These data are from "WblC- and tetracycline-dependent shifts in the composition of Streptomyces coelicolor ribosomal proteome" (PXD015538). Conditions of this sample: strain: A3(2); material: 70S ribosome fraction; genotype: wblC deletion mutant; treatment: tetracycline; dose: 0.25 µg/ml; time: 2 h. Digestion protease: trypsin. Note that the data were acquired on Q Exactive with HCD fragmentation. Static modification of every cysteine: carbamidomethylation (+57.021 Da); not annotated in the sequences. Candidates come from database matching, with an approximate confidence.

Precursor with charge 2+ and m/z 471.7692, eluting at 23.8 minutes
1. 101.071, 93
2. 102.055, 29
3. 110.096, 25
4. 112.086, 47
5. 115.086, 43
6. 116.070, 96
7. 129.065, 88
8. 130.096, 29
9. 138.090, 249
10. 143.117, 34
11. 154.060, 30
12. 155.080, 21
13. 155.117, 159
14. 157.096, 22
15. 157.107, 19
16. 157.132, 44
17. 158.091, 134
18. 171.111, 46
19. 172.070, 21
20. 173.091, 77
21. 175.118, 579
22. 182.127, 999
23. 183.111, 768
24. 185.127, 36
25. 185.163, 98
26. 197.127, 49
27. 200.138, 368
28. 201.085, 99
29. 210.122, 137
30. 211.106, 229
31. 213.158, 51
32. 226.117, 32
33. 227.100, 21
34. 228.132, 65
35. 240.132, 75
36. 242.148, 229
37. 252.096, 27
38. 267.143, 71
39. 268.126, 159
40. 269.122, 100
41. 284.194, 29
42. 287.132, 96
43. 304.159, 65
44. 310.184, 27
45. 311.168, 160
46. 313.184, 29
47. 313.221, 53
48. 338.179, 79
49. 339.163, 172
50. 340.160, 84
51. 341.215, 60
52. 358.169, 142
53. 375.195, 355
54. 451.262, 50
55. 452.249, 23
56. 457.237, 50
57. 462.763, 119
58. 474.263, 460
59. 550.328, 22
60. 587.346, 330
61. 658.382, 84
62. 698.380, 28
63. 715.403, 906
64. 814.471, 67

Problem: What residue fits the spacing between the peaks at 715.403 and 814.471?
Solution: Subtraction gives 99.068, which matches the residue mass of valine (V) (99.068).

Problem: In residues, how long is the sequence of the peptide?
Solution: Residue count: 9.

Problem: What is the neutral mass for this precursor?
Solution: Applying (m/z − 1.00728) × 2 yields 941.524 Da.

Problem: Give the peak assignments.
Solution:
ion	m/z
a1	101.071
imm(E)	102.055
imm(R-NH3)	112.086
GA internal	129.065
VA-CO internal	143.117
VG internal	157.096
y1-H2O	157.107
AL-CO internal	157.132
y1-NH3	158.091
VA internal	171.111
AE-CO internal	173.091
y1	175.118
AL internal	185.127
LV-CO internal	185.163
a2	200.138
AE internal	201.085
b2-H2O	210.122
b2-NH3	211.106
LV internal	213.158
b2	228.132
GAL internal	242.148
b3-H2O	267.143
b3-NH3	268.126
ALV internal	284.194
y2-NH3	287.132
y2	304.159
b4-H2O	338.179
b4-NH3	339.163
VGAL internal	341.215
y3-NH3	358.169
y3	375.195
b5-H2O	451.262
b5-NH3	452.249
y4-NH3	457.237
parent-H2O++	462.763
y4	474.263
b6-H2O	550.328
y5	587.346
y6	658.382
y7-NH3	698.380
y7	715.403
y8	814.471

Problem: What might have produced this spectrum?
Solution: QVGALVAER
ID confidence: firm, 99%

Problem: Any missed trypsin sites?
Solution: There are none.

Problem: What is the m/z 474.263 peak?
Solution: Ion y4 is the peak at m/z 474.263: the last 4 residues (VAER), charge 1+.